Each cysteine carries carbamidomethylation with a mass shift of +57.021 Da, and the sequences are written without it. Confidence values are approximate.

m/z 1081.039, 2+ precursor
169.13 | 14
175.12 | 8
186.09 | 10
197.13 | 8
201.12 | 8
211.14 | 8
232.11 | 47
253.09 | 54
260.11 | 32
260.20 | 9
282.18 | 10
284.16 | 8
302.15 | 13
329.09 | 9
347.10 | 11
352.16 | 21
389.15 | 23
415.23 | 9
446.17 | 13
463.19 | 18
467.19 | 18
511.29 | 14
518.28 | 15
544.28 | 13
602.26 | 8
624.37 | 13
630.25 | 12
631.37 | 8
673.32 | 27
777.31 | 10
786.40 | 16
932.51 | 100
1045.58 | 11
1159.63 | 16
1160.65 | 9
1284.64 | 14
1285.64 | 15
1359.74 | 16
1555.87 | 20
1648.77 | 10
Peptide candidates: {"CVEGCPVSINIPGFIEEIK": "99%"}
Chemical formula: C95H153N23O30S2
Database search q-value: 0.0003
Precursor neutral mass: 2160.063 Da
Annotation:
169.13  internal-PV-CO
197.13  internal-PV
201.12  internal-SI
211.14  internal-IP
232.11  a2
260.11  b2
260.20  y2
284.16  internal-PVS
302.15  internal-PGF
329.09  internal-EGC-H2O
347.10  internal-EGC
389.15  b3
415.23  internal-IPGF
446.17  b4
511.29  internal-PVSIN
518.28  y4
544.28  internal-PGFIE
624.37  internal-PVSINI
631.37  y5
673.32  internal-PGFIEE
932.51  y8
1045.58  y9
1159.63  y10
1359.74  y12
1555.87  y14

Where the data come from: Sample details: organism: human gut metagenome; material: feces. Digestion enzyme: trypsin. Mass spectrometer used: Q Exactive HF.